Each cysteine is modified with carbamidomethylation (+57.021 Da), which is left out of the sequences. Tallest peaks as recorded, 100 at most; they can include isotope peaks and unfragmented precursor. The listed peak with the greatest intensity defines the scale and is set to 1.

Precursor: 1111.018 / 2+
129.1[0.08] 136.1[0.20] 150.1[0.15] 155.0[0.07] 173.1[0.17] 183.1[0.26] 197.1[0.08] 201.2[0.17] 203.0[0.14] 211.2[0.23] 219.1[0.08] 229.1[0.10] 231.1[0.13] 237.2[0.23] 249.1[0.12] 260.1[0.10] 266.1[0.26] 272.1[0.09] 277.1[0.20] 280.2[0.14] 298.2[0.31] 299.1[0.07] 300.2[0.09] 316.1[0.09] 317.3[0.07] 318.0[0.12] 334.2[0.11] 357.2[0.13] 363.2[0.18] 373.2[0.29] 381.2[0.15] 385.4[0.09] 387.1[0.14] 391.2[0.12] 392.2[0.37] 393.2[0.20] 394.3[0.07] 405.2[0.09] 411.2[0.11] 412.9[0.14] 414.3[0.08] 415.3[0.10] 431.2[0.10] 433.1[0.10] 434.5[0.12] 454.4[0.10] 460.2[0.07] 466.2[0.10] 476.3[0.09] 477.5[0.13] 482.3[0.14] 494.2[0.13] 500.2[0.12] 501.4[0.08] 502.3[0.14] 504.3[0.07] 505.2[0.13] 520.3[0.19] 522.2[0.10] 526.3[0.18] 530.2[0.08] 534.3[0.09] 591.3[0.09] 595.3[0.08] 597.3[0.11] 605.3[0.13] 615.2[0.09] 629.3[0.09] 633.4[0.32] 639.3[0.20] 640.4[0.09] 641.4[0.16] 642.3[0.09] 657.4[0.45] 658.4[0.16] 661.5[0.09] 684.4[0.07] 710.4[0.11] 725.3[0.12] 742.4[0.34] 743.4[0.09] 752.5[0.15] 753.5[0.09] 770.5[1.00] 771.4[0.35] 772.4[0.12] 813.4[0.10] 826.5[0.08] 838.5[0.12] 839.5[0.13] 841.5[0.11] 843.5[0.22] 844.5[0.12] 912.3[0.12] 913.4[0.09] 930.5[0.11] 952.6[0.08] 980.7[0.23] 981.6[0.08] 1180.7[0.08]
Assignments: 770.5 b6+, 657.4 b5+, 771.4 b6+ 13C, 742.4 a6+, 266.1 b2+, 237.2 y2+, 980.7 b8+, 639.3 b5-H2O+, 136.1 imm. Y, 363.2 b3-H2O+, 658.4 b5+ 13C, 381.2 b3+, 752.5 b6-H2O+, 150.1 y1+, 494.2 b4+, 839.5 a7+, 391.2 y4-H2O+, 249.1 b2-NH3+, 334.2 y3-H2O+, 522.2 y5+, 466.2 a4+, 476.3 b4-H2O+, 629.3 a5+, 981.6 b8+ 13C, 1180.7 b10+, 219.1 y2-H2O+, 952.6 a8+, 504.3 y5-H2O+
Candidate: HKDLYLPLSLDDSDSLGDSM
Estimated probability: 0.99
Could also be: none
Calculated monoisotopic mass: 2220.0256 Da
Backbone bonds with an ion: 10 of 19
Protein match: Neuronal migration protein doublecortin (Dcx, Q9ESI7)
Protein positions: 346-365
Species: Rattus norvegicus
Order not shown by the fragments: H1-K2, P7-L8, S9-L10, D11-S15, L16-D18

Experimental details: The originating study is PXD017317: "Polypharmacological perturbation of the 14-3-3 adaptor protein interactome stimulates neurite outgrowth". Species: Rattus norvegicus. The peptides result from digestion with trypsin. Instrument | Orbitrap Fusion. Fragments were measured at unit resolution, so match them within 0.5 m/z.